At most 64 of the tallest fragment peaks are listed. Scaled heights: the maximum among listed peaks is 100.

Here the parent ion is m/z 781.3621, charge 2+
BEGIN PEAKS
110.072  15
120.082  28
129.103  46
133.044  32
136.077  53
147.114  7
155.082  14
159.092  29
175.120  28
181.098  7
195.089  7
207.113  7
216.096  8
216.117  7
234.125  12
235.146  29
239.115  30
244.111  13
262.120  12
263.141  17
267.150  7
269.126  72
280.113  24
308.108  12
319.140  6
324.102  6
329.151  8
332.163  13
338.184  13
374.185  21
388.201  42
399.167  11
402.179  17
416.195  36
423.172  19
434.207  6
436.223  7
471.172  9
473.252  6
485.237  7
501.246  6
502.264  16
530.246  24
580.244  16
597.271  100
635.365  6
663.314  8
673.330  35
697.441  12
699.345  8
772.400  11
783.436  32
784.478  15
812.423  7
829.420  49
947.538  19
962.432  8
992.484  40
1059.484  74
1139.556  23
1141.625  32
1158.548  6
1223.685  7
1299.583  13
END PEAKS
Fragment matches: y1 +R = 175.120, y4 +PTE = 502.264, y6 +GN = 673.330, y7 +V = 772.400, y8 +G = 829.420, y9 +Y = 992.484, y10 +F = 1139.556, y11 +C[Carbamidomethyl] = 1299.583, b2 +VY = 263.141, b3 +C[Carbamidomethyl] = 423.172, y4-NH3 = 485.237, a2 = 235.146, internal GNP = 269.126, internal YC[Carbamidomethyl]F = 471.172, Imm-F = 120.082, Imm-C(cam) = 133.044, Imm-Y = 136.077
Candidate sequences:
1. VYC[Carbamidomethyl]FYGVGNPTER (confidence 0.99)
Error: +4.2 ppm
Cleavages seen: 8 of 12
Source protein: Phospholipid:diacylglycerol acyltransferase (LRO1, A0A1D8PCB0)
Location: 562-574
Taxon: Candida albicans
Neutral mass: 1560.710 Da
Residues whose order the peaks leave open: V1-Y2, G8-N9, P10-E12
Probable co-eluting peptide: SAGWVPPSDEEMVR, 2+, precursor 780.37. Ions: b4 = 402.179, b5 = 501.246, y5 = 663.314, y8 = 962.432, y9 = 1059.484, y10 = 1158.548

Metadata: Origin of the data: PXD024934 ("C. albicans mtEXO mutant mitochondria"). Species: Candida albicans. Recorded for this sample: material: isolated mitochondria; extract: FASP trypsin digest. The proteins underwent trypsin digestion. Instrument: LTQ Orbitrap Elite; fragmentation: HCD.